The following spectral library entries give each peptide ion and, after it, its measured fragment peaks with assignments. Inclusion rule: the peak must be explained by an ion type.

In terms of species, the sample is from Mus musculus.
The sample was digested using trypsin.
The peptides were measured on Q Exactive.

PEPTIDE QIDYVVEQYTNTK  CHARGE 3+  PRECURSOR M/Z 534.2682
136.076 1000 [imm(Y)]
463.252 421 [y4+]
626.317 410 [y5+]
129.103 291 [y1-H2O+]
147.113 272 [y1+]
520.243 266 [b4+]
357.178 251 [b3+]
362.204 227 [y3+]
502.231 225 [b4-H2O+]
737.352 213 [y6-NH3+]
251.103 204 [int(DY-CO)]
619.309 202 [b5+]
248.161 200 [y2+]
883.416 177 [y7+]
754.373 177 [y6+]
339.167 177 [b3-H2O+]
279.098 174 [int(DY)]
601.302 163 [b5-H2O+]
378.168 161 [int(DYV)]
130.087 153 [y1-NH3+]
214.155 148 [a2+]
345.178 112 [y3-NH3+]
340.150 109 [b3-NH3+]
229.119 105 [int(ID)]
865.411 105 [y7-H2O+]
242.150 104 [b2+]
492.246 93 [a4+]
216.099 92 [int(TN)]
392.184 85 [int(IDY)]
225.125 83 [b2-NH3+]
Chance of being right: 99%

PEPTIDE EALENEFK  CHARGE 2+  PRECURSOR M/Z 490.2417
86.097 1000 [imm(L/I)]
120.081 384 [imm(F)]
129.103 179 [y1-H2O+]
102.056 164 [a1+]
294.182 139 [y2+]
147.113 129 [y1+]
173.093 126 [a2+]
666.310 122 [y5+]
84.082 121 [imm(K-NH3)]
537.268 113 [y4+]
84.045 109 [imm(E-H2O)]
183.077 94 [b2-H2O+]
244.093 80 [int(EN)]
648.300 78 [y5-H2O+]
130.087 77 [y1-NH3+]
201.087 60 [b2+]
243.133 58 [int(LE)]
779.398 55 [y6+]
405.212 51 [y3-H2O+]
Chance of being right: 99%

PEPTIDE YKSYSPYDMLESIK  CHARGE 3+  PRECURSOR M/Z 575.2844
136.076 1000 [imm(Y)]
129.103 754 [y1-H2O+]
147.113 446 [y1+]
835.425 303 [y7+]
589.353 273 [y5+]
476.274 138 [y4+]
130.087 121 [y1-NH3+]
720.396 116 [y6+]
629.294 114 [b5+]
347.230 101 [y3+]
223.108 100 [int(SY-CO)]
251.103 94 [int(SY)]
376.152 92 [int(PYD)]
458.261 88 [y4-H2O+]
185.092 87 [int(SP)]
379.200 83 [b3+]
247.075 77 [int(DM)]
215.139 71 [int(LE-CO)]
243.135 71 [int(LE)]
Chance of being right: 99%

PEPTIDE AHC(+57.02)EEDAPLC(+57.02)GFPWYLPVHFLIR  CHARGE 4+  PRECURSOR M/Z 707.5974
881.535 1000 [y7+]
813.287 649 [b7+]
284.139 492 [int(PW)]
447.202 350 [int(PWY)]
1157.686 299 [y9+]
994.618 238 [y8+]
256.143 227 [int(PW-CO)]
742.247 184 [b6+]
720.911 176 [y11++]
209.103 146 [b2+]
685.417 134 [y5+]
218.060 122 [int(C(+57.02)G)]
548.358 111 [y4+]
441.273 106 [y7++]
627.227 99 [b5+]
365.129 72 [int(C(+57.02)GF)]
1023.434 70 [b9+]
1440.813 56 [y11+]
211.145 55 [int(PL)]
343.210 50 [y5++]
784.474 47 [y6+]
455.670 47 [b8++]
498.173 46 [b4+]
822.965 45 [y13++]
274.123 37 [int(LC(+57.02))]
288.201 32 [y2+]
Chance of being right: 99%

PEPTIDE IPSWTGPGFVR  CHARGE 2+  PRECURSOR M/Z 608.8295
733.400 1000 [y7+]
1006.513 954 [y9+]
632.352 891 [y6+]
86.097 748 [imm(L/I)]
159.092 564 [imm(W)]
919.481 542 [y8+]
185.092 512 [int(PS)]
552.287 470 [y10++]
183.150 379 [a2+]
575.332 350 [y5+]
175.119 329 [y1+]
211.145 318 [b2+]
157.098 313 [int(PS-CO)]
1103.563 210 [y10+]
353.162 206 [int(PSW-H2O)]
543.280 139 [y10-H2O++]
274.120 122 [int(SW)]
298.177 121 [b3+]
371.172 97 [int(PSW)]
246.125 94 [int(SW-CO)]
472.220 75 [int(PSWT)]
451.732 69 [y8-NH3++]
274.188 66 [y2+]
615.325 61 [y6-NH3+]
988.503 55 [y9-H2O+]
280.167 34 [b3-H2O+]
159.078 29 [int(TG)]
Chance of being right: 99%